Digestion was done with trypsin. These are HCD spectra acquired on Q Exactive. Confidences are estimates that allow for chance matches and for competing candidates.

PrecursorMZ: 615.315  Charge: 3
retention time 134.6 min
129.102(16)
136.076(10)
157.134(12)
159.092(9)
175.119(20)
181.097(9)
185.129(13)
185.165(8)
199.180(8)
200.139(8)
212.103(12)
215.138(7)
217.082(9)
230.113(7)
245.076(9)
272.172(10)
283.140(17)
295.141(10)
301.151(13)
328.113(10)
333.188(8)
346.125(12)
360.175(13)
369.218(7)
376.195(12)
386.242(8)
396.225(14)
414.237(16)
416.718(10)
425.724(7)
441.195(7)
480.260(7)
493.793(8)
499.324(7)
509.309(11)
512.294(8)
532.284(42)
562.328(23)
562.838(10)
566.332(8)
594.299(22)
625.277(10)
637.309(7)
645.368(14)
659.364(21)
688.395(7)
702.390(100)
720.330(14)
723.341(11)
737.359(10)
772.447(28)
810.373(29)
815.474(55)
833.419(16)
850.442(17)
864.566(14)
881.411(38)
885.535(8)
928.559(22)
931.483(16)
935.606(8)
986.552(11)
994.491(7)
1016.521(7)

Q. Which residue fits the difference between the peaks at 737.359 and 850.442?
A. The observed gap, 113.083, agrees with the residue mass of leucine or isoleucine (L/I), 113.084.

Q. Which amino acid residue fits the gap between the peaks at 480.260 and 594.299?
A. It works out to 114.039, which fits asparagine (N) (residue mass 114.043).

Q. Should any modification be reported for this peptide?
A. No, none to report.

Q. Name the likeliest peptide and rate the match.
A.
  QQTHLELIASENFASR: 0.98

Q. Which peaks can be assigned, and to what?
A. {"175.119": "y1", "333.188": "y3", "360.175": "b6-H2O(2+)", "416.718": "b7-H2O(2+)", "425.724": "b7(2+)", "480.260": "y4", "594.299": "y5", "720.330": "b6-NH3", "723.341": "y6", "737.359": "b6", "810.373": "y7", "833.419": "b7-NH3", "850.442": "b7", "881.411": "y8", "994.491": "y9"}

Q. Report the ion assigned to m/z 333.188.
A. m/z 333.188 is labelled y3, which refers to the last 3 residues (ASR), charge 1+.

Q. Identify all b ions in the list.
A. b6 and b7.

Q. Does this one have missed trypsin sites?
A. Missed sites: 0.